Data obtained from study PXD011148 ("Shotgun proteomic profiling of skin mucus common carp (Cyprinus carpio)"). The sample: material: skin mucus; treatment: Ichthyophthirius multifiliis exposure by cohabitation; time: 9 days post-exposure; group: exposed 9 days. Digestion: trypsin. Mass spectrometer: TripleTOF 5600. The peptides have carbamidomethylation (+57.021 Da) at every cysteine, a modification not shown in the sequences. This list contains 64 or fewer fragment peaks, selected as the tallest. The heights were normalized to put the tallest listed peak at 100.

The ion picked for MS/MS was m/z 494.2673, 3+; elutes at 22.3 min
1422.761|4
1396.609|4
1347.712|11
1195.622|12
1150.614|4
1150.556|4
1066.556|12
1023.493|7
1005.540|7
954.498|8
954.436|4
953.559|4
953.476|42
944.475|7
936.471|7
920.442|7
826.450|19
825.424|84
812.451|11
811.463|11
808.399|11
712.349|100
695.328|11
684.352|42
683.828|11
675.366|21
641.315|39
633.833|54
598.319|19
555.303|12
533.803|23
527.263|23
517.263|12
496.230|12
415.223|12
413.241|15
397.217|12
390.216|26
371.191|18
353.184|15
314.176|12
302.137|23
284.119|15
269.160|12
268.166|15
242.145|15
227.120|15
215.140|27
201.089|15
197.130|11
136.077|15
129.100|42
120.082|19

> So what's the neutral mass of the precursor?
(m/z − 1.00728) × 3 = 1479.780 Da.

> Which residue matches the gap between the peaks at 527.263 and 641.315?
They sit 114.052 apart, and that matches asparagine (N) (residue mass 114.043).

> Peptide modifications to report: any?
No, none to report.

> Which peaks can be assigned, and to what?
y_4 = 390.216, y_5 = 527.263, y_6 = 641.315, y_7 = 712.349, y_8 = 825.424, y_9 = 953.476, y_10 = 1066.556, y_11 = 1195.622, y_11++ = 598.319, y_12++ = 633.833, y_13++ = 684.352, b_2 = 215.140, b_4 = 415.223, y_7-NH3 = 695.328, y_8-NH3 = 808.399, y_9-NH3 = 936.471, b_2-H2O = 197.130, b_3-H2O = 268.166, internal AE = 201.089, internal TAE = 302.137, internal EIQ-H2O = 353.184, internal EIQ = 371.191

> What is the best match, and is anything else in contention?
ITAEIQLANHGASR - almost certain, 99%